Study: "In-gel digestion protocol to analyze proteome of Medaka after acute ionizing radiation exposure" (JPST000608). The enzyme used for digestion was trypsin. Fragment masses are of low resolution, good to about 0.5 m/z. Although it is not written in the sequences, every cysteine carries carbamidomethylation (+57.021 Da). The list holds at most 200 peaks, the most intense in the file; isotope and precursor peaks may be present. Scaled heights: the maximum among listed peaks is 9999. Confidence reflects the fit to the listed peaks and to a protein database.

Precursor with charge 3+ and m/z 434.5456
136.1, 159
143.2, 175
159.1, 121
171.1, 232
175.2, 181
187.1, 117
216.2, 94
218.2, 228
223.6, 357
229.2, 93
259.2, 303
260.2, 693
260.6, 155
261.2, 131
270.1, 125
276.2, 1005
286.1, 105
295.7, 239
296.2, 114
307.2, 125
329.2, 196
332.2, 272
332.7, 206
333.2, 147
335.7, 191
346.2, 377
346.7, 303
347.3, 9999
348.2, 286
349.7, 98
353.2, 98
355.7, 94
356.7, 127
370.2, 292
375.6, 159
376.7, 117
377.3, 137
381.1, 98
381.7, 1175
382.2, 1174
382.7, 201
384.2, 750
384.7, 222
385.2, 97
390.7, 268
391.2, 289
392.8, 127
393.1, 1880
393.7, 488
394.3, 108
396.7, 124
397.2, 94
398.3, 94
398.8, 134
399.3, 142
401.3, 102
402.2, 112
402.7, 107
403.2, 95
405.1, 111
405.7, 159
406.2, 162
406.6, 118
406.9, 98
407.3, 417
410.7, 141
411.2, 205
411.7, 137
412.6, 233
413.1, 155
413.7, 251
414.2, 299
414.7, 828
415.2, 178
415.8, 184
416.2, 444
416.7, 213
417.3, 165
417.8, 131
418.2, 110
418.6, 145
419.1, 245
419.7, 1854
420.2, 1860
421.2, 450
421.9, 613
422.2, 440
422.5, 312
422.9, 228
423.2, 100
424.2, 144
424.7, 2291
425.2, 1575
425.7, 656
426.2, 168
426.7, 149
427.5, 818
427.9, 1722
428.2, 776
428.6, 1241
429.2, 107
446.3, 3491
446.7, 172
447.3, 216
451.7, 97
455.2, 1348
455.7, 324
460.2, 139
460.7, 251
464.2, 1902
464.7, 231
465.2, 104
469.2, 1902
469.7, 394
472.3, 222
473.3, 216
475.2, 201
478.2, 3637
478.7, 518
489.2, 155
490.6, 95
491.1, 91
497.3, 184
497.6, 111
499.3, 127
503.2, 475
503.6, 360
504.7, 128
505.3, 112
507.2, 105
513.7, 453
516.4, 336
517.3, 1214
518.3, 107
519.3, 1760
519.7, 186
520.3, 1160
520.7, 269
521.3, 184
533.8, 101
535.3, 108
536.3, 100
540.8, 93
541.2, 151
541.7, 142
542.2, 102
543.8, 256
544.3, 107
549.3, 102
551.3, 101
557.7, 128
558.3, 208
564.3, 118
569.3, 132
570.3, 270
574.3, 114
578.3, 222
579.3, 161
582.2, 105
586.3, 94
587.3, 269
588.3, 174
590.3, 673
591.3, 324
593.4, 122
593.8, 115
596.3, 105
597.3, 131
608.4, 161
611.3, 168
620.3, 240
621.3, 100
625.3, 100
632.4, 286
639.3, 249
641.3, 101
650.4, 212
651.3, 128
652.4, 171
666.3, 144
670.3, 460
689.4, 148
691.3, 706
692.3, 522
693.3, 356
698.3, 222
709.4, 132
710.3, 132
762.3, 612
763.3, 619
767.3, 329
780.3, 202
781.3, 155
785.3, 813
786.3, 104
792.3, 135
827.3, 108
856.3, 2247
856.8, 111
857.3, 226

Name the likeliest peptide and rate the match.
SQHYPGDAVATR [high, 99%]

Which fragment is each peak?
y2 (276.2), y3 (347.3), y4 (446.3), y5 (517.3), y6 (632.4), y9++ (475.2), y10++ (543.8), b6 (670.3), b7 (785.3), b7++ (393.1), b8 (856.3), b9++ (478.2), b8-H2O++ (419.7), b9-H2O++ (469.2), y5 iso1 (518.3), b7 iso1 (786.3)

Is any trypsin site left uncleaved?
None present.